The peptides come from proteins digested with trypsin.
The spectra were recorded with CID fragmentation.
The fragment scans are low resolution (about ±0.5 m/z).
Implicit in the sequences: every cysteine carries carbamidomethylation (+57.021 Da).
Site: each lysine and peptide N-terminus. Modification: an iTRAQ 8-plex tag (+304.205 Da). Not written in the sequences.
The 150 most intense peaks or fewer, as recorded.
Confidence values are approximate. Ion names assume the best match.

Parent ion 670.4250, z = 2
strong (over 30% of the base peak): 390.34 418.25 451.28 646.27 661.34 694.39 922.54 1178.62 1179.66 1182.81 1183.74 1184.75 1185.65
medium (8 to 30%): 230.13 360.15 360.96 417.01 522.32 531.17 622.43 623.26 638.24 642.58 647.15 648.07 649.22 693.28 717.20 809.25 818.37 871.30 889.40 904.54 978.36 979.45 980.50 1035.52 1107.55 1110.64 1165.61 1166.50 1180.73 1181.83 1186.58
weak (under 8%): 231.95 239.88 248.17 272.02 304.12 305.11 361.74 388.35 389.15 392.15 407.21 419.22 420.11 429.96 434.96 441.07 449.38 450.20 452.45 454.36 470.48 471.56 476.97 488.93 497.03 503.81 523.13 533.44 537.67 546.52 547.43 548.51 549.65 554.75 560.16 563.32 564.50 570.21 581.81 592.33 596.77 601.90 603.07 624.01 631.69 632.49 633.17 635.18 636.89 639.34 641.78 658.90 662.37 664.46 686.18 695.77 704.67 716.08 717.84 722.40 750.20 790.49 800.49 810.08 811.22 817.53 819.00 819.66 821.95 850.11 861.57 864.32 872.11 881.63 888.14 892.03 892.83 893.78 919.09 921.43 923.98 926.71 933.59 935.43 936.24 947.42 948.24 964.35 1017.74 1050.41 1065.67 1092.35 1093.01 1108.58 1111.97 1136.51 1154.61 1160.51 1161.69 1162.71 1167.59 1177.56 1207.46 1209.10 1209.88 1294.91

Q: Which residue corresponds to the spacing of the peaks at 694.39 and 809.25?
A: Spacing 114.86 -> aspartate (D), residue mass 115.03.

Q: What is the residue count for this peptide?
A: Residue count: 7.

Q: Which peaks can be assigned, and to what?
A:
mz,ion
390.34,a(1)
418.25,b(1)
419.22,b(1) M+1
451.28,y(1)
452.45,y(1) M+1
522.32,y(2)
523.13,y(2) M+1
531.17,b(2)
623.26,y(3)
646.27,b(3)
647.15,b(3) M+1
661.34,parent-H2O²⁺
694.39,y(4)
717.20,b(4)
809.25,y(5)
810.08,y(5) M+1
818.37,b(5)
871.30,b(6)-H2O
872.11,b(6)-H2O M+1
889.40,b(6)
922.54,y(6)

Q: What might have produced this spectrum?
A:
1) LLDATAK	99%